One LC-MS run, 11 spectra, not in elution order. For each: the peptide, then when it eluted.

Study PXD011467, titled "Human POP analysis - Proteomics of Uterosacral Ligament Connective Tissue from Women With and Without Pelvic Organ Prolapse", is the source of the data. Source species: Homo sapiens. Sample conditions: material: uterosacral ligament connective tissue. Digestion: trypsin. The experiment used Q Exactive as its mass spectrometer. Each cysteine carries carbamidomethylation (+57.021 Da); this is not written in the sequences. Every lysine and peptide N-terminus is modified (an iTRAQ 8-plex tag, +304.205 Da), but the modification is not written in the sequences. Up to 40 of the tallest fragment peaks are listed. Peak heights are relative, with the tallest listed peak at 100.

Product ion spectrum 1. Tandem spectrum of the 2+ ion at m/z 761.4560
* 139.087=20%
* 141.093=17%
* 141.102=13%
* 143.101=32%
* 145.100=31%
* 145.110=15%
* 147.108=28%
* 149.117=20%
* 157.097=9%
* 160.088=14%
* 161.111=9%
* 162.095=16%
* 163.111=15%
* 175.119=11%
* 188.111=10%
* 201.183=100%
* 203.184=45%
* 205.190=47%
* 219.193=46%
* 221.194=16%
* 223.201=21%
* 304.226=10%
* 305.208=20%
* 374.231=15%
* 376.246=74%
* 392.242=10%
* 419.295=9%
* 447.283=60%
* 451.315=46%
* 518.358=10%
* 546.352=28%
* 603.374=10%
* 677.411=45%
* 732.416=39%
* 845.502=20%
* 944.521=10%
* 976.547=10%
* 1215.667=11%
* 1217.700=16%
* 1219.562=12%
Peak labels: {"451.32": "y1 +K", "677.41": "y3 +PE", "976.55": "y6 +GEL", "376.25": "b1 +A", "447.28": "b2 +A", "546.35": "b3 +V", "603.37": "b4 +G", "732.42": "b5 +E", "845.50": "b6 +L", "419.30": "a2", "518.36": "a3"}
Candidate: AAVGELPEK
Posterior probability: 0.99
Retention time: 32.2 min

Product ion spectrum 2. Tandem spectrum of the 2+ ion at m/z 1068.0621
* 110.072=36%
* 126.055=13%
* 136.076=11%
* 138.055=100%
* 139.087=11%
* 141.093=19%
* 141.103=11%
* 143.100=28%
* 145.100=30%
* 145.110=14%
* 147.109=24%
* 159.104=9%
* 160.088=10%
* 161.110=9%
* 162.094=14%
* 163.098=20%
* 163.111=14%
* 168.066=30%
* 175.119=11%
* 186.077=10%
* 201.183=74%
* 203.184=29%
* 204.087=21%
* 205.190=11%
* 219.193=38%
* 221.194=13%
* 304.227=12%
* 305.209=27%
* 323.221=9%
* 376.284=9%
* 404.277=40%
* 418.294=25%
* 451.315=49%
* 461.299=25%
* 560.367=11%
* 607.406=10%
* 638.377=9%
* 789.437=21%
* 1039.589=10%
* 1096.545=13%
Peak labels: {"451.32": "y1 +K", "607.41": "y3 +GV", "1039.59": "y7", "404.28": "b1 +V", "461.30": "b2 +G", "560.37": "b3 +V", "789.44": "b5 +ND", "1096.55": "b7 +FC", "376.28": "a1", "305.21": "whole tag"}
Candidate: VGVNDFCPMGFGVK
Posterior probability: 0.99
Retention time: 61.0 min

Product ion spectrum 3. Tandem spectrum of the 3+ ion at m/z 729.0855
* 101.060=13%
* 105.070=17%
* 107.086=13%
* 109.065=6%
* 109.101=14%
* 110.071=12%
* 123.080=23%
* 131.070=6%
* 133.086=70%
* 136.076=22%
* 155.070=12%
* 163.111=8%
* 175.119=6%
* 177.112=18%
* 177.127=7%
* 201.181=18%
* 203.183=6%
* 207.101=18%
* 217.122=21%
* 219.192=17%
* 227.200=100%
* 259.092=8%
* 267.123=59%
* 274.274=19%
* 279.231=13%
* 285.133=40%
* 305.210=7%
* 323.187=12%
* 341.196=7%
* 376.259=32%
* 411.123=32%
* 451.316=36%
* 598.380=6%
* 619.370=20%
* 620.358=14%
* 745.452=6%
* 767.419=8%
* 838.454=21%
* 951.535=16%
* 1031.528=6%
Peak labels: {"451.32": "y1 +K", "598.38": "y2 +F", "745.45": "y3 +F", "620.36": "b3 +DTV", "767.42": "b4 +F", "838.45": "b5 +A", "951.54": "b6 +L", "136.08": "imm(Y)", "305.21": "whole tag"}
Candidate: DTVFALVNYIFFK
Posterior probability: 0.99
Retention time: 111.1 min

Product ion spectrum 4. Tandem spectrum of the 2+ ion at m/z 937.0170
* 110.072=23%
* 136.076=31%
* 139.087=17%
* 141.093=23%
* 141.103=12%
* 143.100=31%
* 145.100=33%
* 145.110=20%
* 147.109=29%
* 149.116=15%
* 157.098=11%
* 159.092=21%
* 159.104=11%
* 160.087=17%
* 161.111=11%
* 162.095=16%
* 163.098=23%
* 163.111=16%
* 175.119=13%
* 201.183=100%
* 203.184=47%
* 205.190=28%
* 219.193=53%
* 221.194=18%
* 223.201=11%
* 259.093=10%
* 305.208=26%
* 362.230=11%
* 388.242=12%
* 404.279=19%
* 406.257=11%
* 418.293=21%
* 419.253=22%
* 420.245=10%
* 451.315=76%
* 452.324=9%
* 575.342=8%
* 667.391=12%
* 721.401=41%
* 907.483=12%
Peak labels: {"451.32": "y1 +K", "667.39": "y3 +TD", "406.26": "b1 +T", "721.40": "b4 +SLD", "907.48": "b5 +W", "159.09": "imm(W)"}
Candidate: TSLDWWITDK
Posterior probability: 0.99
Retention time: 63.7 min

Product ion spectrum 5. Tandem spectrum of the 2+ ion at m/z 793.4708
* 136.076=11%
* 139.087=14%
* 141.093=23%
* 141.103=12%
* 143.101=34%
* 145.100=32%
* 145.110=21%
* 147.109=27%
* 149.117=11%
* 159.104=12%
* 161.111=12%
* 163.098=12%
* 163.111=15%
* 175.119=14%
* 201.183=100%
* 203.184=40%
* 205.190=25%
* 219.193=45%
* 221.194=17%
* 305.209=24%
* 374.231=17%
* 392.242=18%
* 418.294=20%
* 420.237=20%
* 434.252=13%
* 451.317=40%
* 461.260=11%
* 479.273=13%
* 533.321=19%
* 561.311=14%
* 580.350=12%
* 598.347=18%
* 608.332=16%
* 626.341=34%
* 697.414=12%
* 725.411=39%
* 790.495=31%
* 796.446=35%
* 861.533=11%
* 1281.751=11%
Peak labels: {"451.32": "y1 +K", "580.35": "y2 +E", "790.50": "y4 +PL", "861.53": "y5 +A", "392.24": "b1 +S", "479.27": "b2 +S", "626.34": "b3 +F", "725.41": "b4 +V", "796.45": "b5 +A", "461.26": "b2-H2O", "608.33": "b3-H2O", "598.35": "a3", "697.41": "a4", "305.21": "whole tag"}
Candidate: SSFVAPLEK
Posterior probability: 0.99
Retention time: 41.3 min

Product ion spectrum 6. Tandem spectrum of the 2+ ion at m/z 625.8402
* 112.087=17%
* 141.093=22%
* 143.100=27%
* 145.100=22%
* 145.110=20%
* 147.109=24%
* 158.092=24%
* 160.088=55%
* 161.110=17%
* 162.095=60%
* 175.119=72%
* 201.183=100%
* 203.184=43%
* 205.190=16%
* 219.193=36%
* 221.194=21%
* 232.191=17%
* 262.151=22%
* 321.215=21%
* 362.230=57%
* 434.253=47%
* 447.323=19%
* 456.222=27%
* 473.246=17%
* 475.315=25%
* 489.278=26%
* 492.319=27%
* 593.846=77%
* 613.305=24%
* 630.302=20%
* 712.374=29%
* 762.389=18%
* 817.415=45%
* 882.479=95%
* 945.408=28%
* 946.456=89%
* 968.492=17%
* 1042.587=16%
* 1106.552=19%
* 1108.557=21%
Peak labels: {"175.12": "y1 +R", "262.15": "y2 +S", "489.28": "y4 +LN", "817.42": "y7 +AQE", "434.25": "b1 +E", "762.39": "b4 +AQE", "158.09": "y1-NH3", "112.09": "imm(R-NH3)"}
Candidate: EAQELNSR
Posterior probability: 0.90
Retention time: 15.4 min

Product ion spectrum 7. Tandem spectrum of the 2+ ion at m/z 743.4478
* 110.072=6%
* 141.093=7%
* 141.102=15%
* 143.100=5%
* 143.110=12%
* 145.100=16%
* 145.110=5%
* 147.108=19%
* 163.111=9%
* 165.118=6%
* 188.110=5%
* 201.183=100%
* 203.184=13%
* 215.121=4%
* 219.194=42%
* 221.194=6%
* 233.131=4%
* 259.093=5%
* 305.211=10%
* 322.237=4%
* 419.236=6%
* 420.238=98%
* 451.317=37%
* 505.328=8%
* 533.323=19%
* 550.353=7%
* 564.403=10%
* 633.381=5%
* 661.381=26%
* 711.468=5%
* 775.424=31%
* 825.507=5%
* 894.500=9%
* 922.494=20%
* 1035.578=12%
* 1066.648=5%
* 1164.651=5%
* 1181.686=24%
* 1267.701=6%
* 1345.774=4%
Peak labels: {"451.32": "y1 +K", "564.40": "y2 +L", "711.47": "y3 +F", "825.51": "y4 +N", "1066.65": "y6 +LQ", "420.24": "b1 +D", "533.32": "b2 +L", "661.38": "b3 +Q", "775.42": "b4 +N", "922.49": "b5 +F", "1035.58": "b6 +L", "505.33": "a2", "633.38": "a3", "894.50": "a5", "305.21": "whole tag"}
Candidate: DLQNFLK
Posterior probability: 0.99
Retention time: 48.4 min

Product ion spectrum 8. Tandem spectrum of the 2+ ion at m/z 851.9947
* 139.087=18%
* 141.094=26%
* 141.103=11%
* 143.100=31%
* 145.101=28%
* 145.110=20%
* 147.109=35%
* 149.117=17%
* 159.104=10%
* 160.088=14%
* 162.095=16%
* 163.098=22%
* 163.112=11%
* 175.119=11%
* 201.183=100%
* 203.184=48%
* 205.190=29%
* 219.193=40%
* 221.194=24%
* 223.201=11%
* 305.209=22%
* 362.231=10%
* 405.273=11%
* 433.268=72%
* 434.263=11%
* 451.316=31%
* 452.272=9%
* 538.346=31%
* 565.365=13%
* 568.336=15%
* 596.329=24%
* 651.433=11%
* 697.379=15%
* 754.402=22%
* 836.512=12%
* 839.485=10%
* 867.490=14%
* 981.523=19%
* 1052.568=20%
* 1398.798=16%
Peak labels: {"451.32": "y1 +K", "538.35": "y2 +S", "651.43": "y3 +I", "836.51": "y5 +NA", "433.27": "b1 +Q", "596.33": "b2 +Y", "697.38": "b3 +T", "754.40": "b4 +G", "867.49": "b5 +I", "981.52": "b6 +N", "1052.57": "b7 +A", "405.27": "a1", "568.34": "a2", "839.49": "a5", "305.21": "whole tag"}
Candidate: QYTGINAISK
Posterior probability: 0.99
Retention time: 34.6 min

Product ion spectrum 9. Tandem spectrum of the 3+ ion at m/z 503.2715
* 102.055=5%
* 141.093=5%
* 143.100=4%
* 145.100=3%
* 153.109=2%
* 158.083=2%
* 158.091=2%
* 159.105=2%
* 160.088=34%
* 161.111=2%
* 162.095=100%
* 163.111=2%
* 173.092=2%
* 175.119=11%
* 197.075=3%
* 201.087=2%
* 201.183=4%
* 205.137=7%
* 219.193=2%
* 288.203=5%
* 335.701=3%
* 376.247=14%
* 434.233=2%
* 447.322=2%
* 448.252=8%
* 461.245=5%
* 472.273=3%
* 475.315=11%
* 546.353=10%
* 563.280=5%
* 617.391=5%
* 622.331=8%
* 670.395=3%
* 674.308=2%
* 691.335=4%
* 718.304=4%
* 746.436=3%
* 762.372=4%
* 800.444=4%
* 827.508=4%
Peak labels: {"175.12": "y1 +R", "448.25": "y4 +TAT", "563.28": "y5 +D", "691.34": "y6 +Q", "762.37": "y7 +A", "376.25": "b1 +A", "475.32": "b2 +V", "546.35": "b3 +A", "617.39": "b4 +A", "746.44": "b5 +E", "158.09": "y1-NH3", "674.31": "y6-NH3", "447.32": "a2", "102.06": "imm(E)"}
Candidate: AVAAEAQDTATR
Posterior probability: 0.99
Retention time: 26.7 min

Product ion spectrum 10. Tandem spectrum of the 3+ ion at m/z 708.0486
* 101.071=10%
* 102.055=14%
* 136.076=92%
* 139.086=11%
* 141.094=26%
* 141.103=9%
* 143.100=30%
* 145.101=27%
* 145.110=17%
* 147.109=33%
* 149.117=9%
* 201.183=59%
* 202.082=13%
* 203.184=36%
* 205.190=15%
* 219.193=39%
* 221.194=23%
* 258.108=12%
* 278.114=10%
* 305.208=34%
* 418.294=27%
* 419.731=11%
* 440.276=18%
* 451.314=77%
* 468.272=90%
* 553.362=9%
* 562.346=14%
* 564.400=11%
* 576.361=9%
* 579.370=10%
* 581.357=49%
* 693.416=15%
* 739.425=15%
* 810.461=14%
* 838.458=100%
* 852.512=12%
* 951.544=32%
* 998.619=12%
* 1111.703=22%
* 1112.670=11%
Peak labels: {"451.31": "y1 +K", "579.37": "y2 +Q", "693.42": "y3 +N", "468.27": "b1 +Y", "581.36": "b2 +L", "838.46": "b4 +QE", "951.54": "b5 +I", "562.35": "y2-NH3", "440.28": "a1", "553.36": "a2", "810.46": "a4", "202.08": "internal NS", "258.11": "internal QE", "278.11": "internal YN", "101.07": "imm(Q)", "102.06": "imm(E)", "136.08": "imm(Y)", "305.21": "whole tag"}
Candidate: YLQEIYNSNNQK
Posterior probability: 0.99
Retention time: 47.7 min

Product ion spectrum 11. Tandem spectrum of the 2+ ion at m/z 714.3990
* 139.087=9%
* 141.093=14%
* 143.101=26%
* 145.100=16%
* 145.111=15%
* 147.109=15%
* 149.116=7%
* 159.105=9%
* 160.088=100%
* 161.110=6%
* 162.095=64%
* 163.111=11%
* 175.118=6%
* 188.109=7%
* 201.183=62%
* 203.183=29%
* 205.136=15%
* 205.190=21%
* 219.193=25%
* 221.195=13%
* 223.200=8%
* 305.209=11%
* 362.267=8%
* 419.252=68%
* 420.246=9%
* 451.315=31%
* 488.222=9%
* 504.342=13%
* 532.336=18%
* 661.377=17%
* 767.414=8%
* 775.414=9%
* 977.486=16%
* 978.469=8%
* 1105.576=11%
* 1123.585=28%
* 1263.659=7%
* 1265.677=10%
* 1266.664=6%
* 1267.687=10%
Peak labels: {"451.32": "y1 +K", "767.41": "y4 +NSD", "419.25": "b1 +N", "532.34": "b2 +I", "661.38": "b3 +E", "775.41": "b4 +N", "977.49": "b6 +SD", "504.34": "a2", "305.21": "whole tag"}
Candidate: NIENSDK
Posterior probability: 0.95
Retention time: 16.4 min